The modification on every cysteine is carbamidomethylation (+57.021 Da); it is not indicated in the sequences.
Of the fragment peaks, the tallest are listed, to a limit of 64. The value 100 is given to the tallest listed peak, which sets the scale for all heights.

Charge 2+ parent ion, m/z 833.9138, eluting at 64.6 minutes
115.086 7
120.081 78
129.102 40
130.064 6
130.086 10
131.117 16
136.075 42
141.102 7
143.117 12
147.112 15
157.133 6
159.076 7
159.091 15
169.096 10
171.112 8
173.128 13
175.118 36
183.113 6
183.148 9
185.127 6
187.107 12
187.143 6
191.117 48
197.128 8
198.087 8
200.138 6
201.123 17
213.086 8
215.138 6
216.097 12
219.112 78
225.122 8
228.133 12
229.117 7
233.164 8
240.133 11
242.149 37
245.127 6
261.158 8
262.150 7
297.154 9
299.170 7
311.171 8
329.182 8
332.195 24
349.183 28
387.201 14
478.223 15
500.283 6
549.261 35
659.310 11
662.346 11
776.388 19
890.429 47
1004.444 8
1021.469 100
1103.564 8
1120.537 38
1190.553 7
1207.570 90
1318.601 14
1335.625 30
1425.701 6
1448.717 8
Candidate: AFLQSVMNNIAESSR
Confidence in the match: 0.99
Could also be: -
PTMs: none
Backbone bonds with an ion: 13 of 14
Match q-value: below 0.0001
Protein: Uncharacterized protein (PTTT1_LOCUS23525, A0A8J9X434)
Taxon: Phaeodactylum tricornutum
Precursor neutral mass: 1665.813 Da
Order taken from the database: A1-F2
Identified fragments:
175.118	y1 +R
262.150	y2 +S
349.183	y3 +S
478.223	y4 +E
549.261	y5 +A
662.346	y6 +I
776.388	y7 +N
890.429	y8 +N
1021.469	y9 +M
1120.537	y10 +V
1207.570	y11 +S
1335.625	y12 +Q
1448.717	y13 +L
219.112	b2 +AF
332.195	b3 +L
245.127	y2-17
1004.444	y9-17
1190.553	y11-17
1318.601	y12-17
659.310	y12-18^2
191.117	a2
157.133	internal IA-28
169.096	internal SV-18
185.127	internal IA
187.107	internal SV
198.087	internal QS-18
200.138	internal NI-28
216.097	internal QS
228.133	internal NI
233.164	internal FL-28
242.149	internal LQ
261.158	internal FL
299.170	internal NIA
311.171	internal LQS-18
329.182	internal LQS
120.081	Imm-F

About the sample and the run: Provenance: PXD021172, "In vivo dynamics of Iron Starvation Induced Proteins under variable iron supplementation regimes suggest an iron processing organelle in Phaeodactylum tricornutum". Sample species: Phaeodactylum tricornutum. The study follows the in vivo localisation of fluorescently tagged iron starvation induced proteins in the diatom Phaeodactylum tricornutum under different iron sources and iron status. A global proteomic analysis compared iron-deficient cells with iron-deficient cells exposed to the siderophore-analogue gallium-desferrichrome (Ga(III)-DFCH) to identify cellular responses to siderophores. Experimental condition: material: cells. The digest was prepared with trypsin. The experiment used Q Exactive Plus as its mass spectrometer.